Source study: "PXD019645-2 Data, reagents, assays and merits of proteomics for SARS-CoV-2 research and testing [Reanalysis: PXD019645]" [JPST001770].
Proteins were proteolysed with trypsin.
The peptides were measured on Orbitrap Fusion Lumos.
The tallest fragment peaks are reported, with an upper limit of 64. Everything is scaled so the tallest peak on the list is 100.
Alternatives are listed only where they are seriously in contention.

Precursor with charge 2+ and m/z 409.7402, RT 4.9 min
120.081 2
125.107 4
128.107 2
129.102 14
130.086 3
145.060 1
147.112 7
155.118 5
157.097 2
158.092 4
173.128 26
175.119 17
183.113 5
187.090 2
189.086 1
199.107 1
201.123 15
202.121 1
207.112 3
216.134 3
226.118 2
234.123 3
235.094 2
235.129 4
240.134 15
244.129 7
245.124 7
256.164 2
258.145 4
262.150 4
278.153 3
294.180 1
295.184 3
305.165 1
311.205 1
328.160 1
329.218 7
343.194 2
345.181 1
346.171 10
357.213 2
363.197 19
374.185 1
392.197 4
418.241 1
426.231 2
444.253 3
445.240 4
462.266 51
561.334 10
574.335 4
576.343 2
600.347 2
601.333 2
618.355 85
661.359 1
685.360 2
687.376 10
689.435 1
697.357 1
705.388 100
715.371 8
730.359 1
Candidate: LSGVVTSR
ID confidence: confident
Not ruled out: n/a
Mods: none
Precursor error: +0.1 ppm
Bond coverage: 7 of 7
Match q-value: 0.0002
Order not fixed by the main ion series: none
Labelled peaks: y1+ at 175.119 | y2+ at 262.150 | y3+ at 363.197 | y4+ at 462.266 | y5+ at 561.334 | y6+ at 618.355 | y7+ at 705.388 | b2+ at 201.123 | b3+ at 258.145 | b4+ at 357.213 | y1-NH3+ at 158.092 | y2-NH3+ at 245.124 | y3-NH3+ at 346.171 | y4-H2O+ at 444.253 | y4-NH3+ at 445.240 | y6-H2O+ at 600.347 | y6-NH3+ at 601.333 | y7-H2O+ at 687.376 | b2-H2O+ at 183.113 | b3-H2O+ at 240.134 | a2+ at 173.128 | a4+ at 329.218 | internal GV-CO at 129.102 | internal SG at 145.060 | internal GV at 157.097 | internal TS at 189.086 | internal SGV-H2O at 226.118 | internal SGV at 244.129 | internal GVV at 256.164